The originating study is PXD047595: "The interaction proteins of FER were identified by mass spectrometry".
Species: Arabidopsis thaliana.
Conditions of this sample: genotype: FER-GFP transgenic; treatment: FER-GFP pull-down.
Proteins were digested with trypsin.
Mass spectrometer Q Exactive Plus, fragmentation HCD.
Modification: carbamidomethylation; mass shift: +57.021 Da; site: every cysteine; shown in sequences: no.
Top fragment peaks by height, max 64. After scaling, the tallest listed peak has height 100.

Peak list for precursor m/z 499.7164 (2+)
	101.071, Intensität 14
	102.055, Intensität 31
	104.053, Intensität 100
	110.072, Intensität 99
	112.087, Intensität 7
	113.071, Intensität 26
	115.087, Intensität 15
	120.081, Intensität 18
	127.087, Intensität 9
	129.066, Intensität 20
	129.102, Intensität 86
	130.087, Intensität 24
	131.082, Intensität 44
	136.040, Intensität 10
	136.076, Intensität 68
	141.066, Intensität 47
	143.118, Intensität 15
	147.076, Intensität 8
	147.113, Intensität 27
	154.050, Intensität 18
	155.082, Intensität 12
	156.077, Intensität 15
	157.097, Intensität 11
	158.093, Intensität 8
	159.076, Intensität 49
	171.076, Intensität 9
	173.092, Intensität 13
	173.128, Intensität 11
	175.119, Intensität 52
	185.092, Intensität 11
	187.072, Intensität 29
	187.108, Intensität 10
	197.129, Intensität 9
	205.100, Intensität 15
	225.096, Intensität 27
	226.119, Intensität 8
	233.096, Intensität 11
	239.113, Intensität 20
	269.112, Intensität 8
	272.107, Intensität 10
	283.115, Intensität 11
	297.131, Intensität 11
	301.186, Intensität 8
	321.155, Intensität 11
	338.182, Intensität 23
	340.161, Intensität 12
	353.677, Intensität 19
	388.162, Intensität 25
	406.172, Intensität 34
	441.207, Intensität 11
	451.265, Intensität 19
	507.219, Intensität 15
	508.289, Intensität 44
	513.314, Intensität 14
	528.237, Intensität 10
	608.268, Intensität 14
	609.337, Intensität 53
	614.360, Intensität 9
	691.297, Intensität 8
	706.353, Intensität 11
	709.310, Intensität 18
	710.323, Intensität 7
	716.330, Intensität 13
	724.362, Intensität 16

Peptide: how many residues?
The peptide has 9 residues.

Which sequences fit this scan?
GTMTTTHSY
Certainty: secure

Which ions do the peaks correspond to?
104.053 Imm-M
110.072 Imm-H
136.076 Imm-Y
159.076 b2
141.066 b2-H2O
131.082 a2
406.172 y3
388.162 y3-H2O
709.310 y6
507.219 y4
608.268 y5
340.161 int. TTH
441.207 int. TTTH
272.107 b3-H2O
269.112 y2
691.297 y6-H2O

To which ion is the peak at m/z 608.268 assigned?
m/z 608.268 is assigned as y5, that is, the last 5 residues (TTHSY), charge 1+.

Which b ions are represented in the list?
b2.

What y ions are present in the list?
y2, y3, y4, y5 and y6.

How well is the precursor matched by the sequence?
+0.8 ppm, based on a calculated m/z of 499.7160.